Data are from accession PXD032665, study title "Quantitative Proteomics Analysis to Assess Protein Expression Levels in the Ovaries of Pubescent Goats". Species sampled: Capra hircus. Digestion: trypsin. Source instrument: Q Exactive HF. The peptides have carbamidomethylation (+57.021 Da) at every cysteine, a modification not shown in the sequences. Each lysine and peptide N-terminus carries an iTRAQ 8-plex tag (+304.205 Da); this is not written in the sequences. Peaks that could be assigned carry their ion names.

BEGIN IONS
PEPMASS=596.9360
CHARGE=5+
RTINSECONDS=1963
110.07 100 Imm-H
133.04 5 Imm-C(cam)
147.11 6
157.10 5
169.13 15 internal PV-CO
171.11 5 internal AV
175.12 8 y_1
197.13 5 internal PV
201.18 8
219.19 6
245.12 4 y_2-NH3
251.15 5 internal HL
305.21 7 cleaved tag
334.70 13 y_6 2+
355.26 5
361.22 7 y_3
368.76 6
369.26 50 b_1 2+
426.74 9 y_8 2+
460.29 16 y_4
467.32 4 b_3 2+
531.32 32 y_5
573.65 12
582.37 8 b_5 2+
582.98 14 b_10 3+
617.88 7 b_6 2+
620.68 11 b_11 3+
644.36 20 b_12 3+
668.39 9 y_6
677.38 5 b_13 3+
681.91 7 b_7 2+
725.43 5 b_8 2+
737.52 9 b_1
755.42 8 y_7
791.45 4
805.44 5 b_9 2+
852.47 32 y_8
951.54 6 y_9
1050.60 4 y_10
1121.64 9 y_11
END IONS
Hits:
  KPVTEAQSCHLAVVPSHAVVSR | 99%
PTMs: only the fixed ones
Calculated monoisotopic mass: 2979.6538 Da
Precursor error: -3.4 ppm
Share of listed intensity explained: 90%
Backbone bonds with an ion: 18 of 21
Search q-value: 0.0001